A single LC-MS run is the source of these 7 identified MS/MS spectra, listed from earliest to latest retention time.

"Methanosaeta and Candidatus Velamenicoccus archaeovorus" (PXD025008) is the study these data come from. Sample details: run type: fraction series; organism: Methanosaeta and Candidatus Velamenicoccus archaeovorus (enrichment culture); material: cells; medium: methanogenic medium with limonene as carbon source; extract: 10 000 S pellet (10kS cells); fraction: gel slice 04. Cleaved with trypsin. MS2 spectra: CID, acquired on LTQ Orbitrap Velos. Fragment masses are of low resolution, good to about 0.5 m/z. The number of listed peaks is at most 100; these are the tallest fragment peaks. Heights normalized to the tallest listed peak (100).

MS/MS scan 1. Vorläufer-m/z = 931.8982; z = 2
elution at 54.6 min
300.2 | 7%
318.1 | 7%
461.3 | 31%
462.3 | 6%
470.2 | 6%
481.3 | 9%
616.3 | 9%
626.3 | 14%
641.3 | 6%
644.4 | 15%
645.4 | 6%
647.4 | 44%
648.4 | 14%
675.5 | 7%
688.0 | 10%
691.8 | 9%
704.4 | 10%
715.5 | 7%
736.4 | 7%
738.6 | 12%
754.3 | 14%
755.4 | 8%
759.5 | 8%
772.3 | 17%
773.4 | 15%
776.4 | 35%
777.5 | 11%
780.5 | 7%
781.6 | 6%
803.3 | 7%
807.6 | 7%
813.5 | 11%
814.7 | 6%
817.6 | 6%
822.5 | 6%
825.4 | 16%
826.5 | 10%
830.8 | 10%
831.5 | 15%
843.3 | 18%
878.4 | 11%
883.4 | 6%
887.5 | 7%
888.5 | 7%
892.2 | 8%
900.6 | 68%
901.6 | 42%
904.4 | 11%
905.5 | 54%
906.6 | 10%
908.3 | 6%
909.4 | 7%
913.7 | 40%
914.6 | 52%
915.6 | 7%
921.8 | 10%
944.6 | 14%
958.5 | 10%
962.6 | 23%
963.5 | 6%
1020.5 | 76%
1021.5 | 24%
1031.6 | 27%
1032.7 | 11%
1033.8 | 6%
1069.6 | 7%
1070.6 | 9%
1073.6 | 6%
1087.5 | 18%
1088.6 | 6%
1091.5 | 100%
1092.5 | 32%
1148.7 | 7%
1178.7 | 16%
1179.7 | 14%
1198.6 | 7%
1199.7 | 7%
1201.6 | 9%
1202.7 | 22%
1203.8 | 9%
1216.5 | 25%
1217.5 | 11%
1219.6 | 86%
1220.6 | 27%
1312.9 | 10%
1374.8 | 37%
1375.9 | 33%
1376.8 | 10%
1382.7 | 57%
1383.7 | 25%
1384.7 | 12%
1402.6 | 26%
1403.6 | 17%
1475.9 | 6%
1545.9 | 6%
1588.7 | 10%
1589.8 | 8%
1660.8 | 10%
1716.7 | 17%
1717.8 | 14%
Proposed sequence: TTDYYQADEEWWQK
P(correct): 0.99
Interpreted peaks:
- b3-18, 300.2
- b3, 318.1
- y3, 461.3
- y3+i, 462.3
- b4, 481.3
- a5, 616.3
- b5-18, 626.3
- b5, 644.4
- b5+i, 645.4
- y4, 647.4
- y4+i, 648.4
- y10^2, 691.8
- b6-18, 754.3
- y5-17, 759.5
- b6, 772.3
- y5, 776.4
- y5+i, 777.5
- b7-18, 825.4
- b7-18+i, 826.5
- b7, 843.3
- y6-18, 887.5
- y6, 905.5
- y6+i, 906.6
- b8, 958.5
- y7, 1020.5
- y7+i, 1021.5
- b9-18, 1069.6
- y8-18, 1073.6
- b9, 1087.5
- b9+i, 1088.6
- y8, 1091.5
- y8+i, 1092.5
- b10-18, 1198.6
- b10, 1216.5
- b10+i, 1217.5
- y9, 1219.6
- y9+i, 1220.6
- y10, 1382.7
- y10+i, 1383.7
- b11, 1402.6
- b11+i, 1403.6
- b12, 1588.7
- b12+i, 1589.8
- y12, 1660.8
- b13, 1716.7
- b13+i, 1717.8

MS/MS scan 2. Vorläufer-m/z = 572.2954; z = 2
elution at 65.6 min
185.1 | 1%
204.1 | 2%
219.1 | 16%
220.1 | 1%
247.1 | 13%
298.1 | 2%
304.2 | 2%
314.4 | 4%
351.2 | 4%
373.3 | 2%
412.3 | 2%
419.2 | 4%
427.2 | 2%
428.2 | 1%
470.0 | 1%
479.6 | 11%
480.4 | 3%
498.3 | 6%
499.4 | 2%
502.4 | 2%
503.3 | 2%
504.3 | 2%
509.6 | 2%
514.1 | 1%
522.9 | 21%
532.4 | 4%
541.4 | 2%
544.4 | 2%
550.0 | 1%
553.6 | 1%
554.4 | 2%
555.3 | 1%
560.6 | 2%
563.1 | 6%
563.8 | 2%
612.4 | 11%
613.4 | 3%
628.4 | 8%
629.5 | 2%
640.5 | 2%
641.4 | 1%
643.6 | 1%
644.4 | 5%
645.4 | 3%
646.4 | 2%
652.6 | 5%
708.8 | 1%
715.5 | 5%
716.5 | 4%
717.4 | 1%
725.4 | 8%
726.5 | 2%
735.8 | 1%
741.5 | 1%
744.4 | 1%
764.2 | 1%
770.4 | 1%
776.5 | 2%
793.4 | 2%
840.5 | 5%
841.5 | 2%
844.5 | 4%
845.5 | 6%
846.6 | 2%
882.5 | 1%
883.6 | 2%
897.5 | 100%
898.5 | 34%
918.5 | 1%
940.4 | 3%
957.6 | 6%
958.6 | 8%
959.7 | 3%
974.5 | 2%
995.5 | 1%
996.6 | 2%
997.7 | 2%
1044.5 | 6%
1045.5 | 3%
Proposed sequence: VFGDINFFGK
P(correct): 0.99
Interpreted peaks:
- a2, 219.1
- b2, 247.1
- y3, 351.2
- b4, 419.2
- y4, 498.3
- y4+i, 499.4
- y9^2, 522.9
- b5, 532.4
- y5, 612.4
- y5+i, 613.4
- b6-18, 628.4
- y6, 725.4
- y6+i, 726.5
- y7, 840.5
- y7+i, 841.5
- y8, 897.5
- y8+i, 898.5
- b8, 940.4
- y9, 1044.5
- y9+i, 1045.5

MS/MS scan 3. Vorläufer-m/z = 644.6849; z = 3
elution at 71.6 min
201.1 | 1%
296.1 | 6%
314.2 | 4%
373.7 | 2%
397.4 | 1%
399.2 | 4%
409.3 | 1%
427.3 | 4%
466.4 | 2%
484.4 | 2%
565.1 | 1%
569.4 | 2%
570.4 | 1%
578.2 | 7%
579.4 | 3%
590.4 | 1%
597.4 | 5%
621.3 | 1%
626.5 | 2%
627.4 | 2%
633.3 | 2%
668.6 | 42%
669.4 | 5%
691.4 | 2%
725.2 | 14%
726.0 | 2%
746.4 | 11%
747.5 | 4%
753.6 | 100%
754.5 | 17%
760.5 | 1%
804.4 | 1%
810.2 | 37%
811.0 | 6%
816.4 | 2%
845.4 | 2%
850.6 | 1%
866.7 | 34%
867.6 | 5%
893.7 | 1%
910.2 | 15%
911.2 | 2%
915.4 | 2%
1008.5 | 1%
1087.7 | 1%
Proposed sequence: ISLLGIPVMYVPSYSHR
P(correct): 0.99
Interpreted peaks:
- b3-18, 296.1
- b3, 314.2
- y3, 399.2
- b4, 427.3
- b5-18, 466.4
- b5, 484.4
- y15^3, 578.2
- b6-18, 579.4
- b6, 597.4
- y11^2, 668.6
- y12^2, 725.2
- y6, 746.4
- y6+i, 747.5
- y13^2, 753.6
- y14^2, 810.2
- y15^2, 866.7
- y16^2, 910.2
- y8, 1008.5
- b10, 1087.7

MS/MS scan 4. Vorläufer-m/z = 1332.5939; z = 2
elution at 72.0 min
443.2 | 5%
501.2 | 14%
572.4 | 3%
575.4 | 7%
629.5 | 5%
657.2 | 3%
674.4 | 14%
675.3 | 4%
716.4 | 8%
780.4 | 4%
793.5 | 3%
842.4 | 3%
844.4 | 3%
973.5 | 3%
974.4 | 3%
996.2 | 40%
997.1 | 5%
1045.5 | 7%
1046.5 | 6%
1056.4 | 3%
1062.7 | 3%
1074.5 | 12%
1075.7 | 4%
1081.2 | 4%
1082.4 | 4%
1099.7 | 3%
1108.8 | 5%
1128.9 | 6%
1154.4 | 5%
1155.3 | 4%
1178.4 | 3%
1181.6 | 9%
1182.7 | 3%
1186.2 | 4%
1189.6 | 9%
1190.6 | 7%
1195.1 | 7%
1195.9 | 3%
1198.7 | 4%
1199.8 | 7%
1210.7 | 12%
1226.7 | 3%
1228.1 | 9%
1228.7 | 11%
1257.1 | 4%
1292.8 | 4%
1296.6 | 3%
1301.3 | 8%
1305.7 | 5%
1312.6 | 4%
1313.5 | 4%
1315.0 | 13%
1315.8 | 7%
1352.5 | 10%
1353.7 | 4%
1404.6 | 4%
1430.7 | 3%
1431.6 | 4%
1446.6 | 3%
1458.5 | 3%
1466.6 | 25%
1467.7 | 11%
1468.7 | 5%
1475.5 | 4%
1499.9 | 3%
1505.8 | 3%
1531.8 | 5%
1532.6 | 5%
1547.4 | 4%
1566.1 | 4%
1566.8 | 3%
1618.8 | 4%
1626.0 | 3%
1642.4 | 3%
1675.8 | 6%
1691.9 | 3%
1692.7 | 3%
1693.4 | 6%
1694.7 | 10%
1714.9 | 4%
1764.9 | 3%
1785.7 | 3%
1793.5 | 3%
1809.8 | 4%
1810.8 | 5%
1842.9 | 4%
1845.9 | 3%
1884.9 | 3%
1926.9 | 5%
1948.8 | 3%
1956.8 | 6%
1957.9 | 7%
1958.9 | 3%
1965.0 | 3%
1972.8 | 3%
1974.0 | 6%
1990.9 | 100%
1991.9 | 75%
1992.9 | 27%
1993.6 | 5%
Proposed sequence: LYNLGFFDEVNYDTEQGSAPDNR
P(correct): 0.99
Interpreted peaks:
- y4, 501.2
- y5, 572.4
- y7, 716.4
- y8, 844.4
- y9, 973.5
- y10, 1074.5
- y10+i, 1075.7
- b9, 1099.7
- b10-17, 1181.6
- b10-17+i, 1182.7
- y11, 1189.6
- y11+i, 1190.6
- b10, 1198.7
- b11, 1312.6
- b11+i, 1313.5
- y12, 1352.5
- y12+i, 1353.7
- y13, 1466.6
- y13+i, 1467.7
- b14, 1691.9
- b14+i, 1692.7
- y15, 1694.7
- y16, 1809.8
- y16+i, 1810.8
- b16, 1948.8
- y17, 1956.8
- y17+i, 1957.9

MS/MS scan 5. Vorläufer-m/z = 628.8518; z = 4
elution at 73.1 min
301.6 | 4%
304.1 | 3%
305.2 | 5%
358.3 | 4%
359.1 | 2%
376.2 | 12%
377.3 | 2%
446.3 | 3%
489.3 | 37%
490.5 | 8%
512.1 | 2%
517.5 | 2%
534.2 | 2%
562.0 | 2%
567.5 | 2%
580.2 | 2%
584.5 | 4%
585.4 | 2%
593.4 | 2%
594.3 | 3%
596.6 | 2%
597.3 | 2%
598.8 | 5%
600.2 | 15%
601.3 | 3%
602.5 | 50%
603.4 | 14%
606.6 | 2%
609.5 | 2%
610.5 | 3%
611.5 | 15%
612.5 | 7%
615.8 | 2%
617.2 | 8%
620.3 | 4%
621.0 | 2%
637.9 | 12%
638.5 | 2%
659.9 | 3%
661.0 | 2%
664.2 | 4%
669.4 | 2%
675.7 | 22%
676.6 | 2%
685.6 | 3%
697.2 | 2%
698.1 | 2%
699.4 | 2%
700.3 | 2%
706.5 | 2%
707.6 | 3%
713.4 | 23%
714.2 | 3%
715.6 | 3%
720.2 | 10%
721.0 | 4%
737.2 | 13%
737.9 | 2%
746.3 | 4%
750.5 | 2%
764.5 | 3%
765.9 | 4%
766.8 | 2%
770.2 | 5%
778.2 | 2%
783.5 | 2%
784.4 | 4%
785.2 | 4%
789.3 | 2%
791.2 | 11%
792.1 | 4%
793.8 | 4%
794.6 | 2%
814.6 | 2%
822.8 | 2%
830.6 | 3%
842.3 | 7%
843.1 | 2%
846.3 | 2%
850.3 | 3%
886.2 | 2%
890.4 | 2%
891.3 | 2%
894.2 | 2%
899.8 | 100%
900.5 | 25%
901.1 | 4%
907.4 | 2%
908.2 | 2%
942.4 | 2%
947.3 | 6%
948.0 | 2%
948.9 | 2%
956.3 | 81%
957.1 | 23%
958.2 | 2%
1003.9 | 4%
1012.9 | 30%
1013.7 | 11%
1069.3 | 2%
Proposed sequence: VKEQITDILRLEEDDILLASAK
P(correct): 0.99
Interpreted peaks:
- y3, 305.2
- y4, 376.2
- y4+i, 377.3
- y5, 489.3
- y5+i, 490.5
- b15^3, 600.2
- y6, 602.5
- y6+i, 603.4
- b16^3, 637.9
- b17^3, 675.7
- b6, 699.4
- b18^3, 713.4
- y7, 715.6
- b12^2, 720.2
- y13^2, 737.2
- y8, 830.6
- b15^2, 899.8
- b16^2, 956.3
- b17^2, 1012.9

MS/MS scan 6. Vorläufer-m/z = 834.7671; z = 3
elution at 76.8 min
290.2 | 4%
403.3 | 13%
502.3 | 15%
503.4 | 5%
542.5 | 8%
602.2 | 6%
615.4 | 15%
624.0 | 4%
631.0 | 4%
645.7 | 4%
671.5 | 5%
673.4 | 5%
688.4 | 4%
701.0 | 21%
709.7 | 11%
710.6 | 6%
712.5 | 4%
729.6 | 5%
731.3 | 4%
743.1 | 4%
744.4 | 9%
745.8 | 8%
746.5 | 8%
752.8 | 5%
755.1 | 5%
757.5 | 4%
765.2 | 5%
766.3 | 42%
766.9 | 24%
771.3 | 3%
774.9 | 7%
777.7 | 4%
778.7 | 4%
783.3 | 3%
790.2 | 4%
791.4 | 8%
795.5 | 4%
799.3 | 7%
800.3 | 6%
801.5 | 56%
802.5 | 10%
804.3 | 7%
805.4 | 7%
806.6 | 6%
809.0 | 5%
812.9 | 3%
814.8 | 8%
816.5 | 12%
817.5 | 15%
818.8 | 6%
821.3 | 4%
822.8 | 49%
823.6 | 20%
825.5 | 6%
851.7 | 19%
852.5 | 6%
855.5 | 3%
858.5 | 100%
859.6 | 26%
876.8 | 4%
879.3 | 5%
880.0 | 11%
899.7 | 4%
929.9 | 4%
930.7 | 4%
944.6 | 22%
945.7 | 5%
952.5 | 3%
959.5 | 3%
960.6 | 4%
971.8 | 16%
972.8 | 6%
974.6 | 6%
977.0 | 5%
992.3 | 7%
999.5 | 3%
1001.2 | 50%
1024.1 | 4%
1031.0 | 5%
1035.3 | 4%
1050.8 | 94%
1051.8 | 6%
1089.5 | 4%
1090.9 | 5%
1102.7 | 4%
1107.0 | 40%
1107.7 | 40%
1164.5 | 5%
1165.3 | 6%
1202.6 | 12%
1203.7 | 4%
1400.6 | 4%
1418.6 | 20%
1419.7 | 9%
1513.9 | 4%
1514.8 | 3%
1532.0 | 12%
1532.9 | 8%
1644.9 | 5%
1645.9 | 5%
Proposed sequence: LWNQGFLDDLSELIGGEIVIDR
P(correct): 0.99
Interpreted peaks:
- y2, 290.2
- y3, 403.3
- y4, 502.3
- y4+i, 503.4
- b4, 542.5
- y5, 615.4
- b12-18^2, 701.0
- b12^2, 709.7
- y6, 744.4
- b6, 746.5
- y14^2, 765.2
- b13^2, 766.3
- y7, 801.5
- y7+i, 802.5
- y15^2 or b14^2, 822.8
- b15^2, 851.7
- y8, 858.5
- b16^2, 880.0
- b17^2, 944.6
- b8, 974.6
- b18^2, 1001.2
- b19^2, 1050.8
- b9, 1089.5
- b20^2, 1107.0
- b10, 1202.6
- b10+i, 1203.7
- b12, 1418.6
- b12+i, 1419.7
- b13, 1532.0
- b13+i, 1532.9
- b14, 1644.9
- b14+i, 1645.9

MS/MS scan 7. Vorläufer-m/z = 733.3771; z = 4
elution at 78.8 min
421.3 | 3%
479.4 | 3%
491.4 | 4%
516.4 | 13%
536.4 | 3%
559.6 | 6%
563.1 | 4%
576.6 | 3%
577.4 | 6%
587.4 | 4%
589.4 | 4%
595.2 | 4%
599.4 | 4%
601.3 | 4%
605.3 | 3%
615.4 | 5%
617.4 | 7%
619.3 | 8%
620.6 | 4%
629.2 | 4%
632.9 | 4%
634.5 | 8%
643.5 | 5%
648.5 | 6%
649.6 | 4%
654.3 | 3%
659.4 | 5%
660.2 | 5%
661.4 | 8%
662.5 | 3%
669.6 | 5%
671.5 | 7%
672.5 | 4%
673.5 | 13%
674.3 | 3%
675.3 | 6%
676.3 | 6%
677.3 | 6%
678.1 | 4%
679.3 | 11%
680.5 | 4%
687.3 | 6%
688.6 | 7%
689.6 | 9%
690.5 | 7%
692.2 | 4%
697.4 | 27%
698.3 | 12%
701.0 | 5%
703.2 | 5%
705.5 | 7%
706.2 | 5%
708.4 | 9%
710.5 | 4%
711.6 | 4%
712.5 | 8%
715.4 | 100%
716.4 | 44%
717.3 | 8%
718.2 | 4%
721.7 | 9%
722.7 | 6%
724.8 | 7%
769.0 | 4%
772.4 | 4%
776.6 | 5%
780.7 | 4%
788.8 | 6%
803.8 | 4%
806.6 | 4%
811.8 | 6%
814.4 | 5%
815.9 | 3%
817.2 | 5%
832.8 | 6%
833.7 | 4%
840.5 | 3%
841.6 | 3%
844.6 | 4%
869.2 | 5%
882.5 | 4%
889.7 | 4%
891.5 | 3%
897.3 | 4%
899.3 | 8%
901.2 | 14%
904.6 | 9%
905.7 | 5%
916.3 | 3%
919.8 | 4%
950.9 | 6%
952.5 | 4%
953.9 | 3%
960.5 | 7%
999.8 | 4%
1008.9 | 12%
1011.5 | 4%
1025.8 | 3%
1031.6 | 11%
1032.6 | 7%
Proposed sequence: VGTVELAVGAQEISFADIVPDIDEDSLK
P(correct): 0.90
Interpreted peaks:
- y9^2, 516.4
- b6, 599.4
- b13^2, 634.5
- y13^2, 715.4
- b18^2, 901.2
- y9, 1031.6
- y9+i, 1032.6